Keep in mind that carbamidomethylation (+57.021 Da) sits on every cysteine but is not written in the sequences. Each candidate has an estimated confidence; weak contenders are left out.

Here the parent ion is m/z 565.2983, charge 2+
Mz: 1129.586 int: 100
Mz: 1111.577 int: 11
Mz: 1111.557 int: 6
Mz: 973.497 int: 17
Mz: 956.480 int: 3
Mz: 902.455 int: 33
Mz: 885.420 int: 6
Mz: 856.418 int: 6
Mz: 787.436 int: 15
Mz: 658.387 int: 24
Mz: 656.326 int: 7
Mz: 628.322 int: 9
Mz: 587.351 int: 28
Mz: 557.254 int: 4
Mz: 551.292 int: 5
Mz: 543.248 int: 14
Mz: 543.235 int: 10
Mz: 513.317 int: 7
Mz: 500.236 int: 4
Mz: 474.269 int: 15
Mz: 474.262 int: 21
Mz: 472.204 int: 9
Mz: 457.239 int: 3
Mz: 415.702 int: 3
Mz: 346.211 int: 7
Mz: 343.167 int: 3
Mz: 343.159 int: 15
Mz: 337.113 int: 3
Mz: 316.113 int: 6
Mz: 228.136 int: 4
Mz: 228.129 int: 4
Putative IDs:
  AEAAEALADLR: 90%
Calculated mass: 1128.5775 Da
Precursor mass error: +4.0 ppm
Matched intensity: 56%
Bonds covered: 4 of 10
Measured neutral mass: 1128.582 Da
Residues the ladder does not order: A1-A4, A8-R11
Explained peaks: 474.27: y4, 587.35: y5 +L, 658.39: y6 +A, 787.44: y7 +E, 343.16: b4, 472.20: b5 +E, 543.24: b6 +A, 656.33: b7 +L, 457.24: y4-NH3, 1129.59: precursor

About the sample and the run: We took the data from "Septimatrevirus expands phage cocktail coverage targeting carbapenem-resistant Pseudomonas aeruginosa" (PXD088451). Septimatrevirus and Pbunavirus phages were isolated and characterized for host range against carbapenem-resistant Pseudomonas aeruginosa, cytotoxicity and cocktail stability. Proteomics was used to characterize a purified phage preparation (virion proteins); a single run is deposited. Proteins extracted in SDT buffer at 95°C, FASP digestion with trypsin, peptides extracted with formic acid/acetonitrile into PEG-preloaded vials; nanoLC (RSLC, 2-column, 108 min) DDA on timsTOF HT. The protease here was trypsin. Measurements were performed with timsTOF HT as the instrument.